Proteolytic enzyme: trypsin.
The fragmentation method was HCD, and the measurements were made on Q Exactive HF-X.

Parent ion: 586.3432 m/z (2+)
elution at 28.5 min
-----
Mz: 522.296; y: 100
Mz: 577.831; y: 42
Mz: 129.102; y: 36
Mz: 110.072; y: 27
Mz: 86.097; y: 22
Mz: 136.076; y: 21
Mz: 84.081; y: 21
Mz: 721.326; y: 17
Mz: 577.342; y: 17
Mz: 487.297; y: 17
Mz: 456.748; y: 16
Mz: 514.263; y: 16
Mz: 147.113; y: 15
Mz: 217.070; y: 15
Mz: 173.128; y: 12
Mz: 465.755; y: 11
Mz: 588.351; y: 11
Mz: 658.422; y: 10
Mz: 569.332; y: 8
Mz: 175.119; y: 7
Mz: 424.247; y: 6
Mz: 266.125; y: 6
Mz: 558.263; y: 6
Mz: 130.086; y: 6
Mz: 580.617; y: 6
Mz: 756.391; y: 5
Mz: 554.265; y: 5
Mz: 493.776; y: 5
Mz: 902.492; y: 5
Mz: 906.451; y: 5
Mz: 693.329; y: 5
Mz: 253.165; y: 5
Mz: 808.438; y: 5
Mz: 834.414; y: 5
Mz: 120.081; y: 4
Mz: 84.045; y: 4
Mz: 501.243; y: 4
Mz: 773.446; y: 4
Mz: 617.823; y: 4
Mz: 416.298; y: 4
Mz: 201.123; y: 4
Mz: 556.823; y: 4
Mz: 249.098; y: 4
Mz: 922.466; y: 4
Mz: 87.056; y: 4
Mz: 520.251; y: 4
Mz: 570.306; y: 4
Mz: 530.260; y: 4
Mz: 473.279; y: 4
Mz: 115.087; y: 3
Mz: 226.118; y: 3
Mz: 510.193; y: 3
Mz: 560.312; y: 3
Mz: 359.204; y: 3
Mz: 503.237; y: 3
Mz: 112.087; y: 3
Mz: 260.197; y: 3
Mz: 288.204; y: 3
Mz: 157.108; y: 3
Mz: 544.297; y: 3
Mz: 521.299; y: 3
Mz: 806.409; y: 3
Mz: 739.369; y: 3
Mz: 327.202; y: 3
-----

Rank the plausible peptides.
LREDLERLK (secure, 99%)

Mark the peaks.
ion	m/z
imm(E-H2O)	84.045
imm(K-NH3)	84.081
imm(L/I)	86.097
imm(R-NH3)	112.087
y1-H2O	129.102
y1-NH3	130.086
y1	147.113
b2-NH3	253.165
y2	260.197
y3	416.298
b7^2+	456.748
b4	514.263
parent-H2O^2+	577.342
parent-NH3^2+	577.831
y5	658.422
b6-NH3	739.369
b6	756.391
y6	773.446
y7	902.492

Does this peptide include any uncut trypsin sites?
The chain stayed uncut after R2 and R7, which makes 2.